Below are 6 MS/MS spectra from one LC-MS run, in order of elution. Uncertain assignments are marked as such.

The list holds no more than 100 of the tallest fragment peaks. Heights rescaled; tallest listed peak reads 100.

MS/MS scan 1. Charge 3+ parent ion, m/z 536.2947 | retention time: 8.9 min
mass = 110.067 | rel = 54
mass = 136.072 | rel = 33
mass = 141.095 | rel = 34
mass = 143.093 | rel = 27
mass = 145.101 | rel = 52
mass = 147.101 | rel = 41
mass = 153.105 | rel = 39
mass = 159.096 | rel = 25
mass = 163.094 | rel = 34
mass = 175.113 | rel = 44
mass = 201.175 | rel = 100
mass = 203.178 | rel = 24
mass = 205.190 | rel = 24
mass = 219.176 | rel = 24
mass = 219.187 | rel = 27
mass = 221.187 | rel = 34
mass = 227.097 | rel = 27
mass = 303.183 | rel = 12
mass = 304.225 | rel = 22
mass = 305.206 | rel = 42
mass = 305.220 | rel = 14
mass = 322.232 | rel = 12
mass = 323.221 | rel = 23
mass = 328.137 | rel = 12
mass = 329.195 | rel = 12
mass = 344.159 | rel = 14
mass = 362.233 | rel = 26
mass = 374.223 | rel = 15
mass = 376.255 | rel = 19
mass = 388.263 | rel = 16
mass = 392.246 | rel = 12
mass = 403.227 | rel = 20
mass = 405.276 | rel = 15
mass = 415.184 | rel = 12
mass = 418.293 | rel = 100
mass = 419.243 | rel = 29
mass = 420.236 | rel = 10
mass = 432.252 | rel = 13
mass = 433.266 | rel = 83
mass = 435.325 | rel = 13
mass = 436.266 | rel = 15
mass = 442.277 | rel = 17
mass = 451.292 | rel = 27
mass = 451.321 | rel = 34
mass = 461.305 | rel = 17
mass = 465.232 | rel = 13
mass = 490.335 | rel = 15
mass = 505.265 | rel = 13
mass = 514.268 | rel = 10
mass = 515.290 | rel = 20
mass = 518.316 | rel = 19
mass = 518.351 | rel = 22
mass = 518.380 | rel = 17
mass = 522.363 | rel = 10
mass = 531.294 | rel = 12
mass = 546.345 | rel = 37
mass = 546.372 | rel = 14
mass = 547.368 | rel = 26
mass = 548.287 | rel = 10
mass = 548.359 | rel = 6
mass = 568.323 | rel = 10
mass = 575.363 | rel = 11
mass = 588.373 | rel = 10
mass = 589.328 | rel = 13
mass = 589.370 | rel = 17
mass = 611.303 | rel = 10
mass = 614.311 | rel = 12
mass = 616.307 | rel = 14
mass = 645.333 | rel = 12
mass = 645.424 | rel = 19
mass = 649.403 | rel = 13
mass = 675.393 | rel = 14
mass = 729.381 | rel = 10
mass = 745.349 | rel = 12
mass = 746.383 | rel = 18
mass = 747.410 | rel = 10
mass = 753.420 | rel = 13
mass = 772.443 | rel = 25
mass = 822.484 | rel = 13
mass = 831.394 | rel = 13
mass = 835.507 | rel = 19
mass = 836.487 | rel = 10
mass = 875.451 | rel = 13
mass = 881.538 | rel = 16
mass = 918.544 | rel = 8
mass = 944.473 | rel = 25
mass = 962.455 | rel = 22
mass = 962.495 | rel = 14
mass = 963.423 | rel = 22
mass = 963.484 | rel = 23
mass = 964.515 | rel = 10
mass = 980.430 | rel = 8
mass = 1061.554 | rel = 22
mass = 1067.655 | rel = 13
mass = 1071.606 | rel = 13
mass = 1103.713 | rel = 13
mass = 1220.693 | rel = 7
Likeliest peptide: [+304.2054]-IQVSETNQVER - highly likely
Precursor error: -0.4 ppm | Intensity explained: 13% | Measured neutral mass: 1605.862 Da
Annotation: b1 at 418.293; b2 at 546.345; a2 at 518.351; y8 at 962.455; y3 at 403.227; b3 at 645.424; y6 at 746.383; y4 at 531.294; y5 at 645.333; y4-NH3 at 514.268

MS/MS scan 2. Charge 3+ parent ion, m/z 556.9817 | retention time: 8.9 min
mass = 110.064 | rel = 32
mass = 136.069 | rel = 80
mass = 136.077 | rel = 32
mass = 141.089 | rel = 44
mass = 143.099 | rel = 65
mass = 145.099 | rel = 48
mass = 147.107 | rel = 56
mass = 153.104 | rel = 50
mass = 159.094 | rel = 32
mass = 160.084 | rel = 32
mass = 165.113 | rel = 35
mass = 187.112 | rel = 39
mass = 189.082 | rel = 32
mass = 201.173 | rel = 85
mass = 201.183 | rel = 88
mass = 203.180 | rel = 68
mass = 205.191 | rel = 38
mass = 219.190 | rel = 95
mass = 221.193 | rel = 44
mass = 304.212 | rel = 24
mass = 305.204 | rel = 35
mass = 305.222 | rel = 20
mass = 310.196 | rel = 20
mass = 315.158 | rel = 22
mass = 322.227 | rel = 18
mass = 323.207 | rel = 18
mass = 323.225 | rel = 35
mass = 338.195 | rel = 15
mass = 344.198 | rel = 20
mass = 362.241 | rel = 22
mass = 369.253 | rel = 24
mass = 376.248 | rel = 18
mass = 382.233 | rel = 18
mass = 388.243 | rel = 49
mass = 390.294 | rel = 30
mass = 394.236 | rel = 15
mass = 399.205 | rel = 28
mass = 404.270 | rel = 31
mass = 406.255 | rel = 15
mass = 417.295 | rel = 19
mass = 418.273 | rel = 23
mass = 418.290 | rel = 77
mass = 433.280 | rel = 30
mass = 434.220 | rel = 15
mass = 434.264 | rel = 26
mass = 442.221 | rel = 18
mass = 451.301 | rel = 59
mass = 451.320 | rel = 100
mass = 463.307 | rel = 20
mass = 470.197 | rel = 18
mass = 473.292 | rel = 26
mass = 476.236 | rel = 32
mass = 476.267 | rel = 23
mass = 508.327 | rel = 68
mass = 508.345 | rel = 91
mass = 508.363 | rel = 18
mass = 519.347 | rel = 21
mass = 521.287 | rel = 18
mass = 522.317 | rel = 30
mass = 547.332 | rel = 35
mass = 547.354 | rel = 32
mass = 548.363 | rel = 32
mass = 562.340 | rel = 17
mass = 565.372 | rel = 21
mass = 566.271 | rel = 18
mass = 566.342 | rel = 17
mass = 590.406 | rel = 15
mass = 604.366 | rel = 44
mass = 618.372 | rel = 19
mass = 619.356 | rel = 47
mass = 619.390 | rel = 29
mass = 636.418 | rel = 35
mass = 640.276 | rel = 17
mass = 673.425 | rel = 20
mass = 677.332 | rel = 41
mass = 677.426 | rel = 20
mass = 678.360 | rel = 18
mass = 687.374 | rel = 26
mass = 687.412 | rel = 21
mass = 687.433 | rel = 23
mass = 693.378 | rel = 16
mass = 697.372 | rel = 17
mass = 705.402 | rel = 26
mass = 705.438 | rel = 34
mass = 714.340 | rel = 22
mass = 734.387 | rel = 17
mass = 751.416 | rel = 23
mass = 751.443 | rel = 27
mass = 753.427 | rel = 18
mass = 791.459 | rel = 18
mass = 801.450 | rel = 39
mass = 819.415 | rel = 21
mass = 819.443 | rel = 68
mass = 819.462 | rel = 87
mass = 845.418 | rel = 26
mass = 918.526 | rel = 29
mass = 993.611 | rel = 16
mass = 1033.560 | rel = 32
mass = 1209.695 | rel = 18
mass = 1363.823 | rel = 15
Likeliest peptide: [+304.2054]-LEGTNVDQGK[+304.2054] - almost certain
Precursor error: -4.3 ppm | Intensity explained: 20% | Measured neutral mass: 1667.923 Da
Annotation: y1 at 451.320; y2 at 508.345; b1 at 418.290; b5 at 819.443; b3 at 604.366; b5-H2O at 801.450; b2 at 547.332; b7 at 1033.560; a1 at 390.294; b6 at 918.526; b4 at 705.402; y4 at 751.416; a2 at 519.347; a5 at 791.459; y4-NH3 at 734.387

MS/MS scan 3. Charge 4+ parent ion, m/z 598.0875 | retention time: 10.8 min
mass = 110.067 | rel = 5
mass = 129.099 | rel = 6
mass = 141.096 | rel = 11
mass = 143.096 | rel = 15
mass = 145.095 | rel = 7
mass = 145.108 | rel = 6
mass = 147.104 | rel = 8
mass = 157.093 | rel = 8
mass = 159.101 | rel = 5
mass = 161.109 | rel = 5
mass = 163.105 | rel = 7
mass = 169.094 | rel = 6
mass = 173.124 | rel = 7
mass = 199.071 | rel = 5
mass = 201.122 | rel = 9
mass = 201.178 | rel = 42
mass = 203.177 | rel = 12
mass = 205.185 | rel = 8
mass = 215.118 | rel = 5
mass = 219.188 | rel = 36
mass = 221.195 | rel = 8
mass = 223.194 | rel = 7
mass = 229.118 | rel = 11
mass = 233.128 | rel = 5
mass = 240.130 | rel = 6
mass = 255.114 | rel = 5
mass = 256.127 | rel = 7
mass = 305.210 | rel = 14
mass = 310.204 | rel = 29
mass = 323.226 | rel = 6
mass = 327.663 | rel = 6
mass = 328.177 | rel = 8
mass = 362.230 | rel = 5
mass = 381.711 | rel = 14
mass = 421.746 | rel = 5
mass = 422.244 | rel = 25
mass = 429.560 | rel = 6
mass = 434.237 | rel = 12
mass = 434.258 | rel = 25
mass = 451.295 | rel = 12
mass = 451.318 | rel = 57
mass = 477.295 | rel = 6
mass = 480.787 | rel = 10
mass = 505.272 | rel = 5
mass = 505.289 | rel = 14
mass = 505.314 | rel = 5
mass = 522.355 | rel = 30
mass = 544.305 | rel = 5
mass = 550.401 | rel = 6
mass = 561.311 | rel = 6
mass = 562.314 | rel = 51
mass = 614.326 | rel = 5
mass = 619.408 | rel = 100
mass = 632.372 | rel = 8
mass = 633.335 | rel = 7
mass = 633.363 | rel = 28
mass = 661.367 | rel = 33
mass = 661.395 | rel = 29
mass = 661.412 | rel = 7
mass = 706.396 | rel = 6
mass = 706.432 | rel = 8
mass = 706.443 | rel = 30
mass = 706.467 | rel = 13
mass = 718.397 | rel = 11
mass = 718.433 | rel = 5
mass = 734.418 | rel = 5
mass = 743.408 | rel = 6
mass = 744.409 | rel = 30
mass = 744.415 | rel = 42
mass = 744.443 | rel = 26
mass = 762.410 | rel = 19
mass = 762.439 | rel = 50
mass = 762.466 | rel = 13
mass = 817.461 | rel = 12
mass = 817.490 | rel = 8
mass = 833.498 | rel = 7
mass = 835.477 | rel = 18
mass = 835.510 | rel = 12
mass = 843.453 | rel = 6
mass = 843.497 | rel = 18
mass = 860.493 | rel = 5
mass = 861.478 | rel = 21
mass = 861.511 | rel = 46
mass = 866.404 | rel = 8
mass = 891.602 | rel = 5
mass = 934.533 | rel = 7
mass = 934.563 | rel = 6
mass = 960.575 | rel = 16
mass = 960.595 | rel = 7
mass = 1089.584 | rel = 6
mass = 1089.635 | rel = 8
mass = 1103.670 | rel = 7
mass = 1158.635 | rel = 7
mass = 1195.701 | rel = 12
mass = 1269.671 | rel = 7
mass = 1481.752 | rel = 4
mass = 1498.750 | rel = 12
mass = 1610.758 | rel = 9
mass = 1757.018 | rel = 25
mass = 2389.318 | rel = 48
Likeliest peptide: [+304.2054]-GVGDERPRDPDEVLVK[+304.2054] - about even / [+304.2054]-EPVEPVPLDEEEISAK[+304.2054] - less likely
Measured neutral mass: 2388.321 Da
Annotation for the leading candidate: y1 at 451.318; parent at 2389.318; b4 at 633.363; y12 at 1757.018; intact tag at 305.210; b11 at 1498.750; b12-NH3 at 1610.758; y7 at 1103.670; b9-NH3 at 1269.671; b9^3 at 429.560; b1 at 362.230; b11-NH3 at 1481.752
Probable second peptide in the scan: [+304.2054]-EAGVTVVESPAK[+304.2054] (3+, m/z 599.02): b2 at 505.289; y2 at 522.355; b3 at 562.314; y3 at 619.408; y4 at 706.443; y5 at 835.477

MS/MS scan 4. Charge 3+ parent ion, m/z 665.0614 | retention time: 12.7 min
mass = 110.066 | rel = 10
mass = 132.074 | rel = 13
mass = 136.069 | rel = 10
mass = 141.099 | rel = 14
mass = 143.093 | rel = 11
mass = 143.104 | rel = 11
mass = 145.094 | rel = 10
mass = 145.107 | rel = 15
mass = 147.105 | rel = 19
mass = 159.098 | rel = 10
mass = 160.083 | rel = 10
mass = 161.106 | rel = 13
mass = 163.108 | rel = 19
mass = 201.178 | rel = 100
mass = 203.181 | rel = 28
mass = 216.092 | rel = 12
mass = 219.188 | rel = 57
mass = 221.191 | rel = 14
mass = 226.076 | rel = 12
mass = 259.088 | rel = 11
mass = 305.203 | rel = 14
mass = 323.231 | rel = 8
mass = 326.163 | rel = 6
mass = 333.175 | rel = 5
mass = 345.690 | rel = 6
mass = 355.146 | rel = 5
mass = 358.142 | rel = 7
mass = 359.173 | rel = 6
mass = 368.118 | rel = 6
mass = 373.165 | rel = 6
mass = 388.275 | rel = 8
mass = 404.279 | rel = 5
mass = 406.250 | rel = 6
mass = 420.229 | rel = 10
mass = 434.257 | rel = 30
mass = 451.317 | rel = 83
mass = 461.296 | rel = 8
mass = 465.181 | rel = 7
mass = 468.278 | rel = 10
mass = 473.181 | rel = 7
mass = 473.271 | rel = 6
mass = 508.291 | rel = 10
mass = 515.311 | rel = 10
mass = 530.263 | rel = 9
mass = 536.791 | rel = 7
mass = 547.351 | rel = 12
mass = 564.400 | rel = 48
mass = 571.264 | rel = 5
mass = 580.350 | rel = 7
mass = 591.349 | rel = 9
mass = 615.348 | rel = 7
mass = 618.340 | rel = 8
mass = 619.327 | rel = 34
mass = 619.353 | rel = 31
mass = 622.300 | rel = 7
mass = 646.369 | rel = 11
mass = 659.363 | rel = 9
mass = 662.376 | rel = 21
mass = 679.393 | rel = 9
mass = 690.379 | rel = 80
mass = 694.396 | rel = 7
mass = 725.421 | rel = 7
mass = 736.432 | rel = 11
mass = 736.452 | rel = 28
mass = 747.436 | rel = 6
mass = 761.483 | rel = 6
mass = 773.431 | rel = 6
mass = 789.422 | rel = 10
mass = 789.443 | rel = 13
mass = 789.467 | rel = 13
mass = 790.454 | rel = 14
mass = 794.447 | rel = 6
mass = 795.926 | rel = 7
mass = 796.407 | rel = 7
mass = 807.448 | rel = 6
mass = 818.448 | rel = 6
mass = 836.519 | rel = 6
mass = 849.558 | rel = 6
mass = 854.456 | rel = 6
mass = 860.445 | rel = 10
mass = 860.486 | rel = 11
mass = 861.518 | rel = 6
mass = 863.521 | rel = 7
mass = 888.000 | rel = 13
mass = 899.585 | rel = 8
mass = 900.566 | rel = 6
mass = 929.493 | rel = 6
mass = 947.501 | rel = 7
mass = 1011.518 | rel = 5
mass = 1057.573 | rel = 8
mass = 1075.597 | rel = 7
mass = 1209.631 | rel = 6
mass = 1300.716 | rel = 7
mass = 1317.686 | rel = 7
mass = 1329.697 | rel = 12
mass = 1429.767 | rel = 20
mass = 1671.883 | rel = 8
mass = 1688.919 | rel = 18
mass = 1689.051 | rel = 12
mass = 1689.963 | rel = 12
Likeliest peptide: [+304.2054]-YK[+304.2054]EEAAELK[+304.2054] - highly likely
Precursor error: -1.8 ppm | Intensity explained: 15% | Measured neutral mass: 1992.162 Da
Annotation: y1 at 451.317; y2 at 564.400; b7 at 1429.767; b1 at 468.278; b3^2 at 515.311; b5^2 at 615.348; b6 at 1300.716; y7-H2O at 1075.597; b2 at 900.566

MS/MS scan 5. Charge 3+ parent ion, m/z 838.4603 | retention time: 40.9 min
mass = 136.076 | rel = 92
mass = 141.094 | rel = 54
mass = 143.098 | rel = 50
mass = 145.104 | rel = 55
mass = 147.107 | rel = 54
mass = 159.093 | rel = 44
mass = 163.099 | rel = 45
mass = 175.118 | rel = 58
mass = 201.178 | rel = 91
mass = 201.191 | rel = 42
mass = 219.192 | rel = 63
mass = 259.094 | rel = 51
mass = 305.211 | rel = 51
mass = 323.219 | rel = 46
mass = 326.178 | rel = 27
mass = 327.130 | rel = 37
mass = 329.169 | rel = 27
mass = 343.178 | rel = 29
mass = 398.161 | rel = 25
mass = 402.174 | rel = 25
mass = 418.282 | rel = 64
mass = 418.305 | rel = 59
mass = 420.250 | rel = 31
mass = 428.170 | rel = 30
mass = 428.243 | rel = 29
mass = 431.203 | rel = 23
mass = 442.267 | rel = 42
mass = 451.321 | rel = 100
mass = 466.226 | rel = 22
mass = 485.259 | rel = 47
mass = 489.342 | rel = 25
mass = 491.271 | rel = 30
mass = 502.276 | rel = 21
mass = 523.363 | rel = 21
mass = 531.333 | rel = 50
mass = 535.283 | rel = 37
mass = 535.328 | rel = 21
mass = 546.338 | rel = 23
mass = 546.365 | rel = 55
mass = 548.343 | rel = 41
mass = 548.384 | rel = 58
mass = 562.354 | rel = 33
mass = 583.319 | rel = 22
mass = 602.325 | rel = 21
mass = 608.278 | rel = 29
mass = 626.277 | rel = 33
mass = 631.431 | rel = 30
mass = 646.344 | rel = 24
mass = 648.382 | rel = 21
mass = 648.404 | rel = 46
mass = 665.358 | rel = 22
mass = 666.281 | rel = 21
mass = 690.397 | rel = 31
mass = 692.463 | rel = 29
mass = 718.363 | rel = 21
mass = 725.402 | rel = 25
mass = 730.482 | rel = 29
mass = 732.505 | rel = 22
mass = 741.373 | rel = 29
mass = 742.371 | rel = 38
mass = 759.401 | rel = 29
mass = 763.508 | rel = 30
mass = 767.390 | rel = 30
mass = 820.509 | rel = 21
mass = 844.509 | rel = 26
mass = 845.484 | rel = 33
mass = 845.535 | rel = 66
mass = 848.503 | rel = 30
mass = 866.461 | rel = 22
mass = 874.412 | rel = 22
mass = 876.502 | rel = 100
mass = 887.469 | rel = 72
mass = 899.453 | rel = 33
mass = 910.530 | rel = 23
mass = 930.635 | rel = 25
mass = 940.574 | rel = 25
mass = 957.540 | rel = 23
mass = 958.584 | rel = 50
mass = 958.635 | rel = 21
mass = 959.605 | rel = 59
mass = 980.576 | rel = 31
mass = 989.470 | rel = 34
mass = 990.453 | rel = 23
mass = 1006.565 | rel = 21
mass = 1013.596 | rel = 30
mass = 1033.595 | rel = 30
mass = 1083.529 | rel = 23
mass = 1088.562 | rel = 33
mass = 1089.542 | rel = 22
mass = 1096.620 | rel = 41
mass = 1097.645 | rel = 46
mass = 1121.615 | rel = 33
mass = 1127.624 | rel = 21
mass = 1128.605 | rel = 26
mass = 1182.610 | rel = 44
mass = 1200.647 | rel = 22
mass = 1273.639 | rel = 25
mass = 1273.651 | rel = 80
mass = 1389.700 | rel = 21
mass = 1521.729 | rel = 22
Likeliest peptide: [+304.2054]-TELPMPDNALFC[+57.0215]GALQK[+304.2054] - highly likely
Precursor error: +12.4 ppm | Intensity explained: 10% | Measured neutral mass: 2512.359 Da
Annotation: y1 at 451.321; intact tag at 305.211; b7 at 1088.562; y2-NH3 at 562.354; y4 at 763.508; y3 at 692.463; b9 at 1273.639; b3 at 648.382; y7 at 1127.624; y5 at 820.509

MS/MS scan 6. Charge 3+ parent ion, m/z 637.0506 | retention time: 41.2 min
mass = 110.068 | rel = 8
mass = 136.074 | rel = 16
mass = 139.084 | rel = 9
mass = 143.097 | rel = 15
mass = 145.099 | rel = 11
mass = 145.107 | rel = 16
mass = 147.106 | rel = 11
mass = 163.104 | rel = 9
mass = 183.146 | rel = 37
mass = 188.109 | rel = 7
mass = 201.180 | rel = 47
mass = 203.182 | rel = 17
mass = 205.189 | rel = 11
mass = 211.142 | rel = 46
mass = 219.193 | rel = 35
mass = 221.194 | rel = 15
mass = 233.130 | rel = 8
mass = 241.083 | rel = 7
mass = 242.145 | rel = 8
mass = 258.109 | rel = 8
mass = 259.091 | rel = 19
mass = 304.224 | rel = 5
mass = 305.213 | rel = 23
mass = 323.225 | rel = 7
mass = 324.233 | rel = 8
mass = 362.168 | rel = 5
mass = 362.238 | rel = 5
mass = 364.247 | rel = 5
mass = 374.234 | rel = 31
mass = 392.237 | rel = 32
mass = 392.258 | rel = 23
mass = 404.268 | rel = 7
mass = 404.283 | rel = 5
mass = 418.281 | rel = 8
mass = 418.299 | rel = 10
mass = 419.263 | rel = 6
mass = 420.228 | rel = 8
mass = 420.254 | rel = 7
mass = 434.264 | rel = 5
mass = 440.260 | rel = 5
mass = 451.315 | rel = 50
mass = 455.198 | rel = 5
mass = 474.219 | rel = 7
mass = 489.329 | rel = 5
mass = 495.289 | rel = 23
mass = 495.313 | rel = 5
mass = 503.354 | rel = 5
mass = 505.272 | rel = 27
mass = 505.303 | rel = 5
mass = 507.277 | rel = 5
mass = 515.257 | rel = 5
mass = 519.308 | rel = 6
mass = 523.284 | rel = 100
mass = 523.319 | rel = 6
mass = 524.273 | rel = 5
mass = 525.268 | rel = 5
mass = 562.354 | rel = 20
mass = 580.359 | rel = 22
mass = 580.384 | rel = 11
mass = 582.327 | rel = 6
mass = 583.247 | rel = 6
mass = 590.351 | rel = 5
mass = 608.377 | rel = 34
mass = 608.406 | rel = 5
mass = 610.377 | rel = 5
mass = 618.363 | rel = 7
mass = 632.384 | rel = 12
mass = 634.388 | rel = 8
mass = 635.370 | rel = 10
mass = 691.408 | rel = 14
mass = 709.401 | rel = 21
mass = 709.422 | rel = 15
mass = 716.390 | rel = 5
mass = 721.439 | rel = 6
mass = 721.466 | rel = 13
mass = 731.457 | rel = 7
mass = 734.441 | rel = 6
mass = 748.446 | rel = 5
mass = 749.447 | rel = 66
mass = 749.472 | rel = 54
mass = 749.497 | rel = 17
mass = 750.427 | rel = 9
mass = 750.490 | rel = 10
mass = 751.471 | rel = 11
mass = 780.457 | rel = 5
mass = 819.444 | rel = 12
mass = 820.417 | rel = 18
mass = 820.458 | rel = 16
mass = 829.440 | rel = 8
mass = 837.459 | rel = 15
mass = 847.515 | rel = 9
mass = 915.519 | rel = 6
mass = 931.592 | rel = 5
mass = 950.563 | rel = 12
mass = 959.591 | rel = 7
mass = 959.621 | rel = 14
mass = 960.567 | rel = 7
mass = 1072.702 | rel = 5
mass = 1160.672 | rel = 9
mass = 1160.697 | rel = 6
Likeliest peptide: [+304.2054]-SMLIPLLQEEK[+304.2054] - almost certain
Precursor error: +4.4 ppm | Intensity explained: 36% | Measured neutral mass: 1908.130 Da
Annotation: b2 at 523.284; b4 at 749.447; y1 at 451.315; a3 at 608.377; b1 at 392.237; b2-H2O at 505.272; a2 at 495.289; intact tag at 305.213; y2 at 580.359; y3 at 709.401; y2-H2O at 562.354; y4 at 837.459; y4-H2O at 819.444; y5 at 950.563; y7 at 1160.672; b3-H2O at 618.363; b6 at 959.591; b4-H2O at 731.457; y6-H2O^2 at 523.319; a1 at 364.247; a6 at 931.592

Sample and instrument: The sample originates from Arachis hypogaea. The sample: run type: fraction series; material: shell; extract: high-pH reversed-phase peptide fraction; itraq channels: mixed treatment conditions. Peptides were produced with trypsin as the protease. The instrument used was TripleTOF 5600.